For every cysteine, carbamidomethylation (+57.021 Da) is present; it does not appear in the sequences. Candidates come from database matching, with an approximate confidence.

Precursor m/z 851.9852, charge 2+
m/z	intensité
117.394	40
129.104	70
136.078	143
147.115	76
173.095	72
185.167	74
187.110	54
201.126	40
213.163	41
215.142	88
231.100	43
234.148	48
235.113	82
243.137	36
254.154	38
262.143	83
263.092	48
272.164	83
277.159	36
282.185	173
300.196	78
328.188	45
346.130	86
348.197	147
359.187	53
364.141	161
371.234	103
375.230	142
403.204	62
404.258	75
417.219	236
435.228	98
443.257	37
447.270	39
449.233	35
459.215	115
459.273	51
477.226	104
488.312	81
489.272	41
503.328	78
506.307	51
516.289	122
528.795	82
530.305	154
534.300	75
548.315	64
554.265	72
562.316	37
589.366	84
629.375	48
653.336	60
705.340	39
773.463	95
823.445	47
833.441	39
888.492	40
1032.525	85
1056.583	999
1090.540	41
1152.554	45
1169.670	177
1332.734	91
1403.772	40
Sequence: VSIAYLPADGNVVGLSK - 0.99
Modified residues: none | Elemental formula: C77H127N19O24 | Precursor mass error: +15.1 ppm | Explained intensity: 57% | Protein: GTP cyclohydrolase 1 (folE, A0A1D2KB87) | Neutral mass: 1701.956 Da
Assignments: 147.115 y(1), 234.148 y(2), 404.258 y(4), 503.328 y(5), 773.463 y(8), 888.492 y(9), 1056.583 y(11), 528.795 y(11)^2, 1169.670 y(12), 1332.734 y(13), 1403.772 y(14), 187.110 b(2), 300.196 b(3), 371.234 b(4), 534.300 b(5), 129.104 y(1)-H2O, 282.185 b(3)-H2O, 516.289 b(5)-H2O, 629.375 b(6)-H2O, 506.307 a(5), 201.126 internal SI, 235.113 internal AY, 254.154 internal SIA-H2O, 272.164 internal SIA, 277.159 internal YL, 348.197 internal IAY, 435.228 internal SIAY, 554.265 internal PADGNV, 136.078 Imm-Y

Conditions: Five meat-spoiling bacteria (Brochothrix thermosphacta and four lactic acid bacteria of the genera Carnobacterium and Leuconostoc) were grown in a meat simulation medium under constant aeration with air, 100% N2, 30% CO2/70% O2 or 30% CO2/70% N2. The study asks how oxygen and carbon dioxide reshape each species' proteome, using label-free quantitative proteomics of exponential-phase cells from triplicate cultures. Recorded for this sample: material: bacterial cells; medium: meat simulation medium; time: exponential growth phase. The digestion used trypsin. Spectra were acquired by HCD fragmentation; the instrument was Q Exactive HF-X.